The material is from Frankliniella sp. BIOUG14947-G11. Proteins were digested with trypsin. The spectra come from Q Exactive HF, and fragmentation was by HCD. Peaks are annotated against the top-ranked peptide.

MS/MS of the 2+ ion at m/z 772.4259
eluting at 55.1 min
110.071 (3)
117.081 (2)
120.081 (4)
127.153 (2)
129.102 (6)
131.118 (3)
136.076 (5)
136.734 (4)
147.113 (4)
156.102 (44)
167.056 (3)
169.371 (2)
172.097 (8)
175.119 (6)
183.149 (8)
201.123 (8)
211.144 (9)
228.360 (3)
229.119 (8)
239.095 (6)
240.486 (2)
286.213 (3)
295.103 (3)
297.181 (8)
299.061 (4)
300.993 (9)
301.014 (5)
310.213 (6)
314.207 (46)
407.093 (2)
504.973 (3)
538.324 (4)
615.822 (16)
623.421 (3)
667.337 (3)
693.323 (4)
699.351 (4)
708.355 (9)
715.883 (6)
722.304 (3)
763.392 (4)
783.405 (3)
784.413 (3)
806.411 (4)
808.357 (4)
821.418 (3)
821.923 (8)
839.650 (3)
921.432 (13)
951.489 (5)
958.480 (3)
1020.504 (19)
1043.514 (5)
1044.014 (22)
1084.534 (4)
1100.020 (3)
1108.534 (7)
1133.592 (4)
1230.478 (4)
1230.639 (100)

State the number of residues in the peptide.
Its length is 13 residues.

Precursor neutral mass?
1542.837 Da, where the mass equals 2 times (m/z − 1.00728).

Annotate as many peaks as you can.
y1 = 147.113, y6 = 693.323, y7 = 808.357, y8 = 921.432, y9 = 1020.504, y10 = 1133.592, y11 = 1230.639, y11²⁺ = 615.822, y12²⁺ = 715.883, b2 = 314.207, b5 = 623.421, y1-H2O = 129.102, b2-NH3 = 297.181, a2 = 286.213, int. PL-CO = 183.149, int. LD-CO = 201.123, int. PL = 211.144, int. LD = 229.119, int. PLV = 310.213, int. PLVLD = 538.324

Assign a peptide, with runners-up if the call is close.
IK[Lactyl]PLVLDNMSVDK (90%)

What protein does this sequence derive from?
Troponin T isoform X4 (LOC113203196, A0A9C6UEJ9, Frankliniella occidentalis), residues 193 to 205; the same sequence is also encoded elsewhere (other genes: 1).